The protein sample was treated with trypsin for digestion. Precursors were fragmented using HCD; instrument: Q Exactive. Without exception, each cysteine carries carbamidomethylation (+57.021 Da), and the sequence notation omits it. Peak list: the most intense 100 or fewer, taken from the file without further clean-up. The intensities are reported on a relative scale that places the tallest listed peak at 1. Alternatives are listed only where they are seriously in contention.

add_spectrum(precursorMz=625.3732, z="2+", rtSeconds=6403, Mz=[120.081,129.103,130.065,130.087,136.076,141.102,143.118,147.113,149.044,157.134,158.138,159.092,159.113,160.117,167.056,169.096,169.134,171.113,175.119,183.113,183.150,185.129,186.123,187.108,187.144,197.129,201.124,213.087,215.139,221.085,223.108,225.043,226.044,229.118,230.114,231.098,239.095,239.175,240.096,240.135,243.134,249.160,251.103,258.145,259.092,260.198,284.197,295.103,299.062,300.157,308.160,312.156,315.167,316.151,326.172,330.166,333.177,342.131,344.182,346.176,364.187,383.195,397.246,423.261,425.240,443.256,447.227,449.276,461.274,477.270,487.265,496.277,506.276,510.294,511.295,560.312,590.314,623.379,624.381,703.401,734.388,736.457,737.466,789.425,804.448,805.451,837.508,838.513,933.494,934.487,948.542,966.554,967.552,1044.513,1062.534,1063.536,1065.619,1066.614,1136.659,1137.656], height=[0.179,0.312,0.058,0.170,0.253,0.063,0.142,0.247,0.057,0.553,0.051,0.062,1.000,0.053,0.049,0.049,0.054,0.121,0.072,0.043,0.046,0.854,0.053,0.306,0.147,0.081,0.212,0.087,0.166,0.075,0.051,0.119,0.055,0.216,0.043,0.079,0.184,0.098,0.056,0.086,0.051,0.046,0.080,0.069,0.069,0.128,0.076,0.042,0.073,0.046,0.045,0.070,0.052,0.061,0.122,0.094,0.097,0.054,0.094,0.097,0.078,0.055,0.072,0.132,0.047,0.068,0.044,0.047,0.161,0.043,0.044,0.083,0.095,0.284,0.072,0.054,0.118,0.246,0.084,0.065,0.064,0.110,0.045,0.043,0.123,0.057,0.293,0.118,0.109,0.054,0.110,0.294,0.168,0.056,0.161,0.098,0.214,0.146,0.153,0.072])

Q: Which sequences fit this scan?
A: IAVETIISYIK (99%)

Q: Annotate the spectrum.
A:
  185.129 b2
  157.134 a2
  129.103 y1-H2O
  966.554 y8
  837.508 y7
  510.294 y4
  136.076 immonium Y
  147.113 y1
  623.379 y5
  1065.619 y9
  130.087 y1-NH3
  967.552 y8 isotope
  1136.659 y10
  1066.614 y9 isotope
  423.261 y3
  260.198 y2
  326.172 int(ETI-H2O)
  838.513 y7 isotope
  736.457 y6
  948.542 y8-H2O
  346.176 int(ISY-H2O)
  330.166 int(VET)
  344.182 int(ETI)
  624.381 y5 isotope
  496.277 b5-H2O
  364.187 int(ISY)
  284.197 b3
  511.295 y4 isotope
  1137.656 y10 isotope
  312.156 int(VET-H2O)
  158.138 a2 isotope
  300.157 int(AVE)
  737.466 y6 isotope
  477.270 int(IISY)

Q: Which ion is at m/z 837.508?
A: At m/z 837.508 the ion is y7, which denotes the last 7 residues (TIISYIK), charge 1+.

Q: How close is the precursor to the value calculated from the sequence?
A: The mass error is -0.9 ppm, as the calculated m/z is 625.3737.

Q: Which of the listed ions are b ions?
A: b2 and b3.